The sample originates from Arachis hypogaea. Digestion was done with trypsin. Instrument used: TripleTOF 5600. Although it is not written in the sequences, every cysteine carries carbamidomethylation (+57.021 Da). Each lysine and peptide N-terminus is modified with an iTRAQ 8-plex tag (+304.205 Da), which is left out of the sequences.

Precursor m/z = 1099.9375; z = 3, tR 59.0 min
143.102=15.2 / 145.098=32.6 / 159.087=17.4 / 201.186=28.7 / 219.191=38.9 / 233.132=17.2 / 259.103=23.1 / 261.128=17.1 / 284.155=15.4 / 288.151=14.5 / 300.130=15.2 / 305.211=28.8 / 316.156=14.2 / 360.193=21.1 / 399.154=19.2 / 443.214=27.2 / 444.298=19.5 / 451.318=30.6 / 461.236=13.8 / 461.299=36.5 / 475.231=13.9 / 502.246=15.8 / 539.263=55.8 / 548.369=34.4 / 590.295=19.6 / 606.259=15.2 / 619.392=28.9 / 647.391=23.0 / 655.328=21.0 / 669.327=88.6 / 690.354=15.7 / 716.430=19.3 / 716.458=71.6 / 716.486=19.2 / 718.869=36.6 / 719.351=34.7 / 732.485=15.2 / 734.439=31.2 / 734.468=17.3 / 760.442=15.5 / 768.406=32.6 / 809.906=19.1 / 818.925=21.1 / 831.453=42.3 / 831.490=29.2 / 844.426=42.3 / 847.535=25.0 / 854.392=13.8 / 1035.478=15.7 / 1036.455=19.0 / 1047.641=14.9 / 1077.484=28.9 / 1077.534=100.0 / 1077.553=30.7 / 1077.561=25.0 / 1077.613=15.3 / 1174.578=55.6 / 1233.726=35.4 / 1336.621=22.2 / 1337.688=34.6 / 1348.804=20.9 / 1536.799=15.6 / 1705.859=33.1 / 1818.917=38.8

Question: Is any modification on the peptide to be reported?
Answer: Yes, modified as follows: deamidation on N5.

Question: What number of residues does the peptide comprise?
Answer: Number of residues: 24.

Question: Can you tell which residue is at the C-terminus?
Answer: That is proline (P).

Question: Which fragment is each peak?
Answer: 1077.534: b7, 669.327: b9++, 539.263: b7++, 1174.578: b8, 831.453: b5, 1818.917: b14-H2O, 718.869: b10++, 548.369: y2, 1705.859: b13-H2O, 768.406: b11++, 734.439: y3, 831.490: y12++, 305.211: cleaved tag, 847.535: y4, 360.193: internal PYV, 818.925: b12++, 1348.804: y9, 716.430: b4, 809.906: b12-H2O++

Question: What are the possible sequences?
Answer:
1) RPASN[+0.9840]MDPYVVTSLIADTTILWKP [confident]

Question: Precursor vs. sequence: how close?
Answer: The error is -1.0 ppm relative to the theoretical m/z of 1099.9386.

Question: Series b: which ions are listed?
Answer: b4, b5, b7, b8, b9, b10, b11 and b12.

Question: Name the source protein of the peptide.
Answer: Glutamine synthetase (Ahy_B05g075516, A0A444Z1D2), residues 334 to 357.